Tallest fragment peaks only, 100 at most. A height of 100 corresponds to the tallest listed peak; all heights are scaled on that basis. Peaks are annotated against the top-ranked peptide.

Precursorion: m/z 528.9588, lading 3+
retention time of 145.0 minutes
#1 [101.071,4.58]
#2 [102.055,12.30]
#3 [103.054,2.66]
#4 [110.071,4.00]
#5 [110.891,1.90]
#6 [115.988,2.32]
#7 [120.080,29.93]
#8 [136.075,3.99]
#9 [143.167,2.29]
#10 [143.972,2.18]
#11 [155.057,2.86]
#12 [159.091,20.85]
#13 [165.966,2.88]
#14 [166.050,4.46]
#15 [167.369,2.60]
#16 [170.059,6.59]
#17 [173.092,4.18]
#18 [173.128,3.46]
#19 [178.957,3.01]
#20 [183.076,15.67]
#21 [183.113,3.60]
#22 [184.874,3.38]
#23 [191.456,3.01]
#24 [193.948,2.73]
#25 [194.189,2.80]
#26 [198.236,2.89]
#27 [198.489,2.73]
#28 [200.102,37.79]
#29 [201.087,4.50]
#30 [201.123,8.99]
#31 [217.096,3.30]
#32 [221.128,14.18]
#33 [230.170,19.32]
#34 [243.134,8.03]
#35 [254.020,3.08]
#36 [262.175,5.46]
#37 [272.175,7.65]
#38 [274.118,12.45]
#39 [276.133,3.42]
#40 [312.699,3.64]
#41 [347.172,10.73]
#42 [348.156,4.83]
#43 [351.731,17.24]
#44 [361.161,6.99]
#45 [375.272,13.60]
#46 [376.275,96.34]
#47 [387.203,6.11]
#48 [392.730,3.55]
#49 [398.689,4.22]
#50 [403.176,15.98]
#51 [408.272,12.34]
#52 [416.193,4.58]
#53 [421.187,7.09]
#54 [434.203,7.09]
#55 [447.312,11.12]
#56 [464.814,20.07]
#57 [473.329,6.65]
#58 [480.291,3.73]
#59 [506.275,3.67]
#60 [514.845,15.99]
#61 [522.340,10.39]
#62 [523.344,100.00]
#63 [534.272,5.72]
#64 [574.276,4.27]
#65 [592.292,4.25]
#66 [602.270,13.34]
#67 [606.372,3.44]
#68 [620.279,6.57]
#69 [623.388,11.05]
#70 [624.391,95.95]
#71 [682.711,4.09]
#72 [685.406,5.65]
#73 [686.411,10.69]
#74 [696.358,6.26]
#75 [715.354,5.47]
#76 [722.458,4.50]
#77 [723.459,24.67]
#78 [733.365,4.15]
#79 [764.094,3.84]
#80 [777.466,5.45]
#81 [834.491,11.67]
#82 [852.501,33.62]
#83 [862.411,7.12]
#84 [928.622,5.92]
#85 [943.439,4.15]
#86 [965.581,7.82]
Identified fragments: y1 376.28, y2 523.34, y2(2+) 262.18, y3 624.39, y3(2+) 312.70, y4 723.46, y5 852.50, y6 965.58, b2 200.10, b3 347.17, b4 434.20, b5 620.28, b6 733.37, b7 862.41, y5-18 834.49, b2-17 183.08, b4-18 416.19, b5-18 602.27, b6-18 715.35, VT-28 internal 173.13, VT-18 internal 183.11, VT internal 201.12, IE internal 243.13, SW internal 274.12, QF internal 276.13, SWI internal 387.20, FSW-18 internal 403.18, FSW internal 421.19, FSWI internal 534.27, Imm-Q 101.07, Imm-E 102.06, Imm-F 120.08, Imm-W 159.09, whole tag 230.17
Match: AQFSWIEVTFK(+229.16), confident
Modified residues: a TMT 6/10/11-plex tag on K11
Chemical formula: C74[13C]4H114N15[15N]O19
Theoretical neutral mass: 1583.8551 Da
Protein: Inter-alpha-trypsin inhibitor heavy chain 4 (ITIH4, A0ABI7XZM6)
Neutral mass: 1583.855 Da
Order not fixed by the main ion series: A1-Q2

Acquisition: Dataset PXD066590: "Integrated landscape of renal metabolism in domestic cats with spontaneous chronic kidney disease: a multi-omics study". Taxonomy: Felis catus. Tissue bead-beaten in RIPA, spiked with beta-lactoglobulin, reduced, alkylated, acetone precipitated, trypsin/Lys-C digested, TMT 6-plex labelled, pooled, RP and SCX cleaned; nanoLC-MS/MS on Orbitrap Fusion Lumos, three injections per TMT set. Sample details: material: kidney medulla. Cleavage enzyme: trypsin. The spectra were recorded on Orbitrap Fusion Lumos.